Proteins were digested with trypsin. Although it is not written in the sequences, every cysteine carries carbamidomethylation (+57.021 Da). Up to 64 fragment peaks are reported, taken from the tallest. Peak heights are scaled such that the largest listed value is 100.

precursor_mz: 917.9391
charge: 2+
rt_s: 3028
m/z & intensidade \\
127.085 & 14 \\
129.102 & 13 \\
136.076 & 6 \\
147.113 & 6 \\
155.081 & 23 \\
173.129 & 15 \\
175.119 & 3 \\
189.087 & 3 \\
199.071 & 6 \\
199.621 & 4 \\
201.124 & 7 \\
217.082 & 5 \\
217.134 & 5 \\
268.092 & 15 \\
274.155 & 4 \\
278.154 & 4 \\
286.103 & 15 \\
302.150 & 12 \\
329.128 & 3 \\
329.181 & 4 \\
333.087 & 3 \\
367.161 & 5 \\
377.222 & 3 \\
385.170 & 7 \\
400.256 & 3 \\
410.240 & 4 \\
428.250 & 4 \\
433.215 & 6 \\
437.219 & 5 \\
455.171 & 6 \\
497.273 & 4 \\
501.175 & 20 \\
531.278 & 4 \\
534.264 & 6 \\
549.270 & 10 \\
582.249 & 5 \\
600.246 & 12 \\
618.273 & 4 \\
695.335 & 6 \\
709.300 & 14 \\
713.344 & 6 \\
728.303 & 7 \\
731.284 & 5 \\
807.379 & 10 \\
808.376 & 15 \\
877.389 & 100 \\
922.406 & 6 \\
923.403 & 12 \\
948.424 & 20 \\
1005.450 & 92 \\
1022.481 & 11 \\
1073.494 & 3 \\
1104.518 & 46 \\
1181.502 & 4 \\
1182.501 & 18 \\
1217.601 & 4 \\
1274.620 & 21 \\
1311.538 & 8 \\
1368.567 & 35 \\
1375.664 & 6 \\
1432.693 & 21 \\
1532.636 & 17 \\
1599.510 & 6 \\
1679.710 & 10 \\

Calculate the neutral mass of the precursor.
Neutral mass: 1833.864 Da; formula: (m/z − 1.00728) × 2.

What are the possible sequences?
DTSVGTGLVGAPACGDVMK
Estimated probability: 99%

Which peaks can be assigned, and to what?
y1	147.11
y2	278.15
y3	377.22
y5	549.27
y6	709.30
y8	877.39
y9	948.42
y10	1005.45
y11	1104.52
y12	1217.60
y13	1274.62
y14	1375.66
y15	1432.69
b2	217.08
b7	618.27
y1-H2O	129.10
b2-H2O	199.07
b3-H2O	286.10
b4-H2O	385.17
b8-H2O	713.34
a2	189.09
int. PAC	329.13
int. GTGL	329.18
int. CGD	333.09
int. PACGD	501.18
int. PACGDV	600.25
Probable second peptide in the scan: GPFYGECVDCLTSGNR/2 at m/z 916.39, with b2 155.08, y1 175.12, b3 302.15, y4 433.22, y5 534.26, y7 807.38, y8 922.41, y10 1181.50